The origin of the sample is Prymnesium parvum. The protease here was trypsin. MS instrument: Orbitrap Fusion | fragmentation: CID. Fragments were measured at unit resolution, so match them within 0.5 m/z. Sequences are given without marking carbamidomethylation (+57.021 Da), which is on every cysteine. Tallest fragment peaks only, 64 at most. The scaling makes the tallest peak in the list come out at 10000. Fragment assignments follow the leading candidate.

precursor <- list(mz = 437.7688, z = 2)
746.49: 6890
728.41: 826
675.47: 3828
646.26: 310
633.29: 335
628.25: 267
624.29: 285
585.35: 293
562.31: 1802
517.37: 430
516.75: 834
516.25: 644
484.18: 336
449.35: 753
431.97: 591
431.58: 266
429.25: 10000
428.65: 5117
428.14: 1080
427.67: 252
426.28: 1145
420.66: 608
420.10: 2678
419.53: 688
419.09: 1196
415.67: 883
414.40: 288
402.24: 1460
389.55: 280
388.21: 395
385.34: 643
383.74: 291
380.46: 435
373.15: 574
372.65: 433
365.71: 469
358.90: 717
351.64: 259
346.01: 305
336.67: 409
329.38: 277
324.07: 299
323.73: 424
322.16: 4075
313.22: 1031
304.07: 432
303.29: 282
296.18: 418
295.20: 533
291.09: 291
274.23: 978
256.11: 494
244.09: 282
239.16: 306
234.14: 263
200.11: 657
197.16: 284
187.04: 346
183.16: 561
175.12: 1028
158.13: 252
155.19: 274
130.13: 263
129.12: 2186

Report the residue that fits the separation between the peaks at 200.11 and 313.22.
The step is 113.11; leucine or isoleucine (L/I) has residue mass 113.08 and matches it.

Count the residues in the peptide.
The peptide is 8 residues long.

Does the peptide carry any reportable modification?
No, none.

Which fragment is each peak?
- 234.14: y2
- 562.31: y5
- 675.47: y6
- 746.49: y7
- 200.11: b2
- 313.22: b3
- 426.28: b4
- 728.41: b7
- 129.12: y1-H2O
- 183.16: b2-NH3
- 295.20: b3-H2O
- 624.29: b6-NH3
- 428.65: prec-H2O^2

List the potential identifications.
KALLSQSK 0.99

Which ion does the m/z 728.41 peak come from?
The annotation at m/z 728.41 is b7, which stands for the first 7 residues (KALLSQS), charge 1+.

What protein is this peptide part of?
Succinate--CoA ligase [ADP-forming] subunit alpha, mitochondrial (AB1Y20_003995, A0AB34J7W1), residues 118 to 125.

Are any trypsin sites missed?
Cleavage did not occur after K1; the total is 1.